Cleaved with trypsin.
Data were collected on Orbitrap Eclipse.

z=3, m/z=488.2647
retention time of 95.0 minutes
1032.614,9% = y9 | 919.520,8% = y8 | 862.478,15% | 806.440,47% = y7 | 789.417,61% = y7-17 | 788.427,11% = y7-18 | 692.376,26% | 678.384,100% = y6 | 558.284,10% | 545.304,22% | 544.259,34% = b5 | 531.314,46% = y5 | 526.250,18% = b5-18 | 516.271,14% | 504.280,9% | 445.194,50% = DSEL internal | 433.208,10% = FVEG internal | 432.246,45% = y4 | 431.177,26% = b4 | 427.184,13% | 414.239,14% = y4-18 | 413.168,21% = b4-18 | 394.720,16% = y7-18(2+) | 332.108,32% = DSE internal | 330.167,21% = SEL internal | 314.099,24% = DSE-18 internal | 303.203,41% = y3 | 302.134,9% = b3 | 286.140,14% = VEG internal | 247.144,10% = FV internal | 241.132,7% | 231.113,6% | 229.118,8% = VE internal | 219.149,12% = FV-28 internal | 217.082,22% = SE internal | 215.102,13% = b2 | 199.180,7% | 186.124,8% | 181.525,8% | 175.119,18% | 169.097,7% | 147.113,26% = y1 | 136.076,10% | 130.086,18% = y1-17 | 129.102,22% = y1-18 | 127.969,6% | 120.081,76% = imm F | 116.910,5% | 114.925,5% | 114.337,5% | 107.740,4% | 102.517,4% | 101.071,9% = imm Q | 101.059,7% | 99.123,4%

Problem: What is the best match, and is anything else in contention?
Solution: VDSELLQFVEGVK (secure, 99%)

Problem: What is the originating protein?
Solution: ATP synthase subunit O, mitochondrial (KIW84_055786, A0A9D5AKD5, Pisum sativum), residues 84 to 96.

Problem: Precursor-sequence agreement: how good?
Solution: The calculated m/z comes out at 488.2644, for an error of +0.5 ppm.

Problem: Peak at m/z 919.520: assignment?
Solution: The signal at m/z 919.520 corresponds to y8, namely the last 8 residues (LQFVEGVK), charge 1+.